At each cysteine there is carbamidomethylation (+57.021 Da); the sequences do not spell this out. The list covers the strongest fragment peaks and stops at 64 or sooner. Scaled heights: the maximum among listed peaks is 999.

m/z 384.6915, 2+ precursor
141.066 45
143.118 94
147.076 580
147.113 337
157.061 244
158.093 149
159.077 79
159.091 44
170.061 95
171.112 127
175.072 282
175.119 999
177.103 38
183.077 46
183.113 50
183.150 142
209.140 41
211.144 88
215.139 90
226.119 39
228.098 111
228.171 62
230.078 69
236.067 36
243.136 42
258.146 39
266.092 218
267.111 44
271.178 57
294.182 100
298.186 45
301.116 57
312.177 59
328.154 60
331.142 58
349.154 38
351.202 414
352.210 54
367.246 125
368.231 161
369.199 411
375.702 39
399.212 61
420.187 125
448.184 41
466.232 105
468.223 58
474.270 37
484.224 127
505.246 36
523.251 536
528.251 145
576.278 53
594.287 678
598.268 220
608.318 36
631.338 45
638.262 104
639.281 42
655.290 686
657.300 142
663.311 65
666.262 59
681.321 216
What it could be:
1) LGNDGHR - confident, 99%
Monoisotopic mass: 767.3674 Da
Precursor error: +1.3 ppm
Share of listed intensity explained: 31%
Backbone bonds with an ion: 6 of 6
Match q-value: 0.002
Fragment assignments: y1 = 175.119; y2 = 312.177; y3 = 369.199; y4 = 484.224; y5 = 598.268; y6 = 655.290; b2 = 171.112; y1-NH3 = 158.093; y6-NH3 = 638.262; a2 = 143.118

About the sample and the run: Biological source: Rattus norvegicus. Proteolytic enzyme: trypsin. The fragmentation method was HCD, and the measurements were made on Q Exactive.